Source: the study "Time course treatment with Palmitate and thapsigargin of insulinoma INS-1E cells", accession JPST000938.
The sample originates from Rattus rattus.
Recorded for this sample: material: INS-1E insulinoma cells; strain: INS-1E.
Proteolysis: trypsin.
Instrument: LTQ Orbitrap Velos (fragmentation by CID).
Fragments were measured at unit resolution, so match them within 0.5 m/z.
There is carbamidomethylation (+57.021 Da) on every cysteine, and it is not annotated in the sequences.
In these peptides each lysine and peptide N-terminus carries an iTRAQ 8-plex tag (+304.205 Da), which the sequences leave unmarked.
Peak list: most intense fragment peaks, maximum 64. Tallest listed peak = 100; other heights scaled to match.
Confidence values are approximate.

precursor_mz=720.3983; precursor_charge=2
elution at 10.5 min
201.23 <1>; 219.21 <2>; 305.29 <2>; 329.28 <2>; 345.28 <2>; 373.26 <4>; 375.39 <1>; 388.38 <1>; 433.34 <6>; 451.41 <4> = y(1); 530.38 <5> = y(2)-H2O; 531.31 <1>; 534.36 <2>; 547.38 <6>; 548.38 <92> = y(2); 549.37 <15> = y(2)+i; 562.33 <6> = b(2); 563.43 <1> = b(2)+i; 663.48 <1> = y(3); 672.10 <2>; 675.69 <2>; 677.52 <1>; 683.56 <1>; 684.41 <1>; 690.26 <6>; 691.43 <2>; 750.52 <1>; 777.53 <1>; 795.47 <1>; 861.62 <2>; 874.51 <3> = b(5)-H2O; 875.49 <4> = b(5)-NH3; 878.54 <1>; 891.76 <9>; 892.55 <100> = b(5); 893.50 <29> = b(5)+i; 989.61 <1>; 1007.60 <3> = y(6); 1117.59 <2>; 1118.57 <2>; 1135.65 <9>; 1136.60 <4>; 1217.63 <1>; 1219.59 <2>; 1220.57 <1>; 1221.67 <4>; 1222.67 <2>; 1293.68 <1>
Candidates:
1. QEQSDPK (very strong, 99%)
Mass error: -3.9 ppm | Share of listed intensity explained: 75% | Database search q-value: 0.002 | Protein: Protein PRRC2A (Prrc2a, Q6MG48) | Protein positions: 90-96 | Neutral mass: 1438.782 Da | Stretches of unproven order: Q3-S4